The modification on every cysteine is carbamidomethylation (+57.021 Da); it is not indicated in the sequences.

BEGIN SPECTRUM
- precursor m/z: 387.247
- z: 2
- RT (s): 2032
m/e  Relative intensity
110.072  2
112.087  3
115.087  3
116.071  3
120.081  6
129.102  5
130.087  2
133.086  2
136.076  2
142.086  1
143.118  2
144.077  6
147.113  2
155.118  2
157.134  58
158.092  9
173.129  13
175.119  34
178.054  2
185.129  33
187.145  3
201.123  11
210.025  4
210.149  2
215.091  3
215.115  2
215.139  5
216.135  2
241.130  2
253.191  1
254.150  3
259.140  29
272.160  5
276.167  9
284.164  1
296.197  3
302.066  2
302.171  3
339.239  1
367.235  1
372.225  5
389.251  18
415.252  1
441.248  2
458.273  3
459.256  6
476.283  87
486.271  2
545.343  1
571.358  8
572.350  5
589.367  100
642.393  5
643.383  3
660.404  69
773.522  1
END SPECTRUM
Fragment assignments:
112.087  immonium R-NH3
157.134  a2
158.092  y1-NH3
173.129  internal-LS-CO
175.119  y1
185.129  b2
187.145  internal-IT-CO
201.123  internal-LS
215.139  internal-IT
254.150  internal-ALS-H2O
259.140  y2-NH3
272.160  internal-ALS
276.167  y2
302.171  internal-SIT
367.235  b4-H2O
372.225  y3-NH3
389.251  y3
458.273  y4-H2O
459.256  y4-NH3
476.283  y4
571.358  y5-H2O
589.367  y5
642.393  y6-H2O
643.383  y6-NH3
660.404  y6
Peptide matches:
1) LALSITR (almost certain, 99%)
Formula: C34H64N10O10
Monoisotopic mass: 772.4807 Da
Share of listed intensity explained: 87%
Protein match: Valine--tRNA ligase (Vars1, Q9Z1Q9)
Residues: 1109-1115
Organism: Mus musculus
Peptide ends: one end was not made by the enzyme
Order not shown by the fragments: none

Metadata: The analysed material came from Mus musculus. Protein digestion was performed with trypsin. The instrument in this experiment was Q Exactive HF.